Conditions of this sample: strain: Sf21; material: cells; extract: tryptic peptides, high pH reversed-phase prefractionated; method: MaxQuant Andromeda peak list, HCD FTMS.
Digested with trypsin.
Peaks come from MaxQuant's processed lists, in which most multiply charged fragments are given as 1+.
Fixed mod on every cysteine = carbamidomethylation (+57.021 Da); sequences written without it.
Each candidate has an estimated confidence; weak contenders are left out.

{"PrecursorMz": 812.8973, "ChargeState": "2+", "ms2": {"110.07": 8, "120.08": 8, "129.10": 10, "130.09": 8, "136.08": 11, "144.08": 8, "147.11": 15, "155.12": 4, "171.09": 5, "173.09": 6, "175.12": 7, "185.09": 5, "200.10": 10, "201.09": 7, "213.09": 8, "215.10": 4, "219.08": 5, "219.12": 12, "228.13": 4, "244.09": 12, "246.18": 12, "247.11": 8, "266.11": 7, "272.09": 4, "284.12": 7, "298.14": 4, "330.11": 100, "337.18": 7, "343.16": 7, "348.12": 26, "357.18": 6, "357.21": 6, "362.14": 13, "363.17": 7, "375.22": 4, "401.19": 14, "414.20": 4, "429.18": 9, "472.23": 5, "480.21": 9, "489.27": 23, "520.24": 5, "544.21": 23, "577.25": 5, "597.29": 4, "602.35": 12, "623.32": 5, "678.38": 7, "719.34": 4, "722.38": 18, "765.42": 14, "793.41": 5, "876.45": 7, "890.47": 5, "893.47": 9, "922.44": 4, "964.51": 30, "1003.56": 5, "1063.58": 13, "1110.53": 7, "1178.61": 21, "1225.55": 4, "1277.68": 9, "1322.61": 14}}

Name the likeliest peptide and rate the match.
EAM[Oxidation]VDVAQYINEVK 99%

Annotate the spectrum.
y1 at 147.11 | y2 at 246.18 | y3 at 375.22 | y4 at 489.27 | y5 at 602.35 | y6 at 765.42 | y7 at 893.47 | y8 at 964.51 | y9 at 1063.58 | y10 at 1178.61 | y11 at 1277.68 | b2 at 201.09 | b3 at 348.12 | y1-H2O at 129.10 | y1-NH3 at 130.09 | y3-H2O at 357.21 | y7-NH3 at 876.45 | b3-CH4SO at 284.12 | b3-H2O at 330.11 | b4-H2O at 429.18 | b5-H2O at 544.21 | b6-CH4SO at 597.29 | a2 at 173.09 | internal AQ at 200.10 | internal VD at 215.10 | internal AM[Oxidation] at 219.08 | internal M[Oxidation]V-CO at 219.12 | internal IN at 228.13 | internal NE at 244.09 | internal M[Oxidation]V at 247.11 | internal NEV at 343.16 | internal INE at 357.18 | internal M[Oxidation]VD at 362.14 | internal AQY at 363.17 | internal DVAQ at 414.20 | internal YINE at 520.24 | imm Y at 136.08

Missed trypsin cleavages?
No.